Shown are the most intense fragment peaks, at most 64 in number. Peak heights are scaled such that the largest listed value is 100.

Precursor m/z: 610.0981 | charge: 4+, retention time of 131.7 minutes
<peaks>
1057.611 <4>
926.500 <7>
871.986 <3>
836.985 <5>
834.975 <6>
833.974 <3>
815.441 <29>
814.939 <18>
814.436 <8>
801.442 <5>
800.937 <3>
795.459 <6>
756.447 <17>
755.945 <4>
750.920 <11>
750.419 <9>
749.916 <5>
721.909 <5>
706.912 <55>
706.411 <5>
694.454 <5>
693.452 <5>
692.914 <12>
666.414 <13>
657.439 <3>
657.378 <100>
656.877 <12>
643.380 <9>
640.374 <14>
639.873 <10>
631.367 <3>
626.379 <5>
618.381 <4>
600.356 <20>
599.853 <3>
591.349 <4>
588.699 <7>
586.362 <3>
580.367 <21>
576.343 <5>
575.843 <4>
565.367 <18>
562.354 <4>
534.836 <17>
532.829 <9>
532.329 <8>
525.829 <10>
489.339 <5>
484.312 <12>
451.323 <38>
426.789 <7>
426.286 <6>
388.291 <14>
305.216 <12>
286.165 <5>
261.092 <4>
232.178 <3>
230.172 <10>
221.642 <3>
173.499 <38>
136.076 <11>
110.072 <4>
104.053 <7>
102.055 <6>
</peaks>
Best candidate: (+304.21)-K(+304.21)TETMNVVMETNK(+304.21), probability 99%
Formula: C86[13C]21H184N20[15N]6O32S2; Precursor error: +3.9 ppm; Organism: Mus musculus
Fragment matches:
<peaks>
1057.611 <4> [unknown]
926.500 <7> [y5+]
871.986 <3> [unknown]
836.985 <5> [unknown]
834.975 <6> [unknown]
833.974 <3> [unknown]
815.441 <29> [unknown]
814.939 <18> [unknown]
814.436 <8> [unknown]
801.442 <5> [unknown]
800.937 <3> [unknown]
795.459 <6> [y4+]
756.447 <17> [b8++]
755.945 <4> [unknown]
750.920 <11> [unknown]
750.419 <9> [unknown]
749.916 <5> [unknown]
721.909 <5> [unknown]
706.912 <55> [b7++]
706.411 <5> [unknown]
694.454 <5> [unknown]
693.452 <5> [unknown]
692.914 <12> [unknown]
666.414 <13> [y3+]
657.439 <3> [unknown]
657.378 <100> [b6++]
656.877 <12> [unknown]
643.380 <9> [unknown]
640.374 <14> [unknown]
639.873 <10> [unknown]
631.367 <3> [unknown]
626.379 <5> [unknown]
618.381 <4> [unknown]
600.356 <20> [b5++]
599.853 <3> [unknown]
591.349 <4> [b5-H2O++]
588.699 <7> [unknown]
586.362 <3> [unknown]
580.367 <21> [unknown]
576.343 <5> [unknown]
575.843 <4> [unknown]
565.367 <18> [y2+]
562.354 <4> [unknown]
534.836 <17> [b4++]
532.829 <9> [unknown]
532.329 <8> [unknown]
525.829 <10> [b4-H2O++]
489.339 <5> [unknown]
484.312 <12> [b3++]
451.323 <38> [y1+]
426.789 <7> [unknown]
426.286 <6> [unknown]
388.291 <14> [unknown]
305.216 <12> [whole tag]
286.165 <5> [unknown]
261.092 <4> [internal ME]
232.178 <3> [unknown]
230.172 <10> [unknown]
221.642 <3> [unknown]
173.499 <38> [unknown]
136.076 <11> [unknown]
110.072 <4> [unknown]
104.053 <7> [immonium M]
102.055 <6> [immonium E]
</peaks>

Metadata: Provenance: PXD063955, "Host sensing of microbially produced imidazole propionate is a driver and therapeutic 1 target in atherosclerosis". The sample under study is from Mus musculus. The proteins underwent trypsin digestion. The measurements used Orbitrap Fusion as the mass spectrometer and HCD for fragmentation.